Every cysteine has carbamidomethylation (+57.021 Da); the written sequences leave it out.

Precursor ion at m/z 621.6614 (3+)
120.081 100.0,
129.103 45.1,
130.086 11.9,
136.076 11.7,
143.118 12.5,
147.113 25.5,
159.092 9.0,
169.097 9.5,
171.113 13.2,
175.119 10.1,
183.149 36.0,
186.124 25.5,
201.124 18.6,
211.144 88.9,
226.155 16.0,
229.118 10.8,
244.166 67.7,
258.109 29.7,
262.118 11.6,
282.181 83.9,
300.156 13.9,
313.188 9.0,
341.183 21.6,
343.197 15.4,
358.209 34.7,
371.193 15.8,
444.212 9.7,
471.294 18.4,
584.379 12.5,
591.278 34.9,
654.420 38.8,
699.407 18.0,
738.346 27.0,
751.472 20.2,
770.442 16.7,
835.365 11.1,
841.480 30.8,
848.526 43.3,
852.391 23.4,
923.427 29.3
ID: KAEDFFNAVAADILNPK
P(correct): 99%
Formula: C85H131N21O26
Intensity explained: 64%
Backbone bonds with an ion: 13 of 16
From protein: DUF304 domain-containing protein (TDE_2537, Q73JX6)
Residues: 153-169
Residues whose order the peaks leave open: K1-D4
Fragment assignments:
F immonium: 120.081
y1-H2O: 129.103
y1-NH3: 130.086
internal-AV-CO: 143.118
y1: 147.113
internal-AV: 171.113
internal-DI-CO: 201.124
y2-H2O: 226.155
internal-DI: 229.118
y2: 244.166
internal-AAD: 258.109
internal-FN: 262.118
internal-ADI: 300.156
internal-AVAA: 313.188
y3-NH3: 341.183
y3: 358.209
internal-AADI: 371.193
b4: 444.212
y4: 471.294
y5: 584.379
b5: 591.278
y6: 699.407
b6: 738.346
y7: 770.442
b7-NH3: 835.365
y8: 841.480
b7: 852.391
b8: 923.427

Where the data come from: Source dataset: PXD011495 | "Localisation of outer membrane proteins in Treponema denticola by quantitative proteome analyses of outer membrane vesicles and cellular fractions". The sample comes from Treponema denticola ATCC 35405. Recorded for this sample: strain: ATCC 35405. Digestion enzyme: trypsin. Measured on Q Exactive (HCD).